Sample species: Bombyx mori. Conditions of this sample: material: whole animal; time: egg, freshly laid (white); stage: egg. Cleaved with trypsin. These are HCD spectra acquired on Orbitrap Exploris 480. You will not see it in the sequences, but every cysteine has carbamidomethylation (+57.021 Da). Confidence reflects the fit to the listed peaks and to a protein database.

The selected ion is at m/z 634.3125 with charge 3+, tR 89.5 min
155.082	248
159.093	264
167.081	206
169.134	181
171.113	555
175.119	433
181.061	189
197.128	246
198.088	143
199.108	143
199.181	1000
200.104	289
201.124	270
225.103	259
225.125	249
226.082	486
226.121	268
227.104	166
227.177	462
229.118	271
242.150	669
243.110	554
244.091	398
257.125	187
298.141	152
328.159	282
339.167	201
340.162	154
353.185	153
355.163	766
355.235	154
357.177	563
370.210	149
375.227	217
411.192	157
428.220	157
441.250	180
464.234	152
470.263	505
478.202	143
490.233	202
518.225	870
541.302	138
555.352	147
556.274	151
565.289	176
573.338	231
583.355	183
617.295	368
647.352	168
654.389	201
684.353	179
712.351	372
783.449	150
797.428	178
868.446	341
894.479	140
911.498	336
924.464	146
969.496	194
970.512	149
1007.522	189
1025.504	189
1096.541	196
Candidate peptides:
1. [+26.0157]-AGAEYVVESTGVFTTTDK, probability 0.90
Modifications: an acetaldehyde adduct on the N-terminus
Theoretical neutral mass: 1899.9102 Da
Precursor mass error: +2.9 ppm
Share of listed intensity explained: 22%
Fragment assignments: b_5 at 518.23, b_4 at 355.16, y_6 at 712.35, b_6 at 617.30, y_8 at 868.45, b_3 at 226.12, b_2 at 155.08, a_5 at 490.23, y_9 at 969.50, y_5 at 565.29, y_4 at 464.23